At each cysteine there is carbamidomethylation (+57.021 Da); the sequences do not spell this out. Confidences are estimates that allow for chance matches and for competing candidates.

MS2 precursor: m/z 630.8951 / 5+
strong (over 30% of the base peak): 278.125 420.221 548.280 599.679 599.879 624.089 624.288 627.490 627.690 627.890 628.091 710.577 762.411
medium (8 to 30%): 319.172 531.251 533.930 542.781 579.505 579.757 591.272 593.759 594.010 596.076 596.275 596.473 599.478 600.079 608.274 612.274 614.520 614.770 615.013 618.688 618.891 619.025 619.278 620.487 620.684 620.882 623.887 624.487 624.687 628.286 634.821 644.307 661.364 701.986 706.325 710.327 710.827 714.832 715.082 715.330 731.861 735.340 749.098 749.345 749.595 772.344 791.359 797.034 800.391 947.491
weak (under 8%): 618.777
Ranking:
1. R[Deamidated]HQTTHGQTGDTTEHGHPSHGQTIQTGSR (low)
Precursor neutral mass: 3149.439 Da
Ions assigned: 627.690 = precursor-17^5 isotope, 627.890 = precursor-17^5 2nd isotope, 548.280 = y5, 627.490 = precursor-17^5, 599.679 = y28^5 isotope, 599.879 = y28^5 2nd isotope, 628.091 = precursor-17^5 3rd isotope, 278.125 = b2-17, 762.411 = y7, 420.221 = y4, 599.478 = y28^5, 634.821 = y12^2, 661.364 = y6, 600.079 = y28^5 3rd isotope, 731.861 = y14^2, 947.491 = y9, 735.340 = y21^3, 533.930 = y15^3, 800.391 = y15^2, 542.781 = y10^2, 531.251 = y5-17, 644.307 = y18^3, 608.274 = b5-17, 319.172 = y3

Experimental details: This sample is of Homo sapiens origin. Sample conditions: material: reconstructed human epidermis. Enzymatic digestion was performed using trypsin. MS instrument: Q Exactive HF.